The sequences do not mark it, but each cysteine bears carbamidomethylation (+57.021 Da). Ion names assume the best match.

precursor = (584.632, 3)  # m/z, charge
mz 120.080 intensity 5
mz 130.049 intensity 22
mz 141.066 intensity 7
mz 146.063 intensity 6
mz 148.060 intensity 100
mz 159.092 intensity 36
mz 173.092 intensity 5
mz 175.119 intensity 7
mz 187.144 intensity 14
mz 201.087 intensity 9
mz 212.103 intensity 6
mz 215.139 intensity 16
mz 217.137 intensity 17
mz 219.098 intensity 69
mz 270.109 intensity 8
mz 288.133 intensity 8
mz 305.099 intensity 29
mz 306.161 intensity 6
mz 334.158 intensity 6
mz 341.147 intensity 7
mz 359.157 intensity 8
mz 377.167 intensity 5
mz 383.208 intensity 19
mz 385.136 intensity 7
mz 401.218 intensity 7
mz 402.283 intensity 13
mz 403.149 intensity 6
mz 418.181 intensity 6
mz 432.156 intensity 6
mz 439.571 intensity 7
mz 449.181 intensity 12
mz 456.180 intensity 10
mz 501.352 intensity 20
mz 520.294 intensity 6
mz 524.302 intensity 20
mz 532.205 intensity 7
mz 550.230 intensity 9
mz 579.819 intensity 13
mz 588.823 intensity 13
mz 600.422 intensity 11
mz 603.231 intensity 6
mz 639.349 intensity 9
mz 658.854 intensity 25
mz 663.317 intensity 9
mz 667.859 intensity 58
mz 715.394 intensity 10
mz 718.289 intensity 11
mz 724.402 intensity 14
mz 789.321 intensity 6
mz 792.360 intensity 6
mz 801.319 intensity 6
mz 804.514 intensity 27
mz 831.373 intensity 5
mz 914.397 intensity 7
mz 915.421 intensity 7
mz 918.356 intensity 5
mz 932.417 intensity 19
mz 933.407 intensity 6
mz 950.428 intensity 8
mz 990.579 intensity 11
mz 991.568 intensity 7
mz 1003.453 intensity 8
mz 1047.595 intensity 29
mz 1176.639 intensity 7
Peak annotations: y1 +R 175.119, y3 +KV 402.283, y4 +V 501.352, y5 +V 600.422, y7 +GF 804.514, y9 +GE 990.579, y10 +G 1047.595, y10++ 524.302, y11 +E 1176.639, y11++ 588.823, y12++ +T 639.349, y13++ +G 667.859, y14++ +L 724.402, b2 +(ac)-MM 305.099, b3 +L 418.181, y11-H2O++ 579.819, y13-H2O++ 658.854, y14-H2O++ 715.394, b8-H2O 801.319, a1 146.063, Imm-F 120.080
ID: (ac)-MMLGTEGGEGFVVKVR (confidence 99%)
Molecular formula: C76H126N20O23S2; Theoretical neutral mass: 1750.8746 Da; Intensity explained: 38%; Bonds covered: 11 of 15; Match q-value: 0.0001; Residues the ladder does not order: M1-M2, G8-E9, G10-F11, K14-V15

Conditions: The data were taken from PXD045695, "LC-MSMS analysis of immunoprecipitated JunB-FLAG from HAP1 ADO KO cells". organism=Homo sapiens. Protein cleavage by trypsin. The measurements used Orbitrap Eclipse as the mass spectrometer and HCD for fragmentation.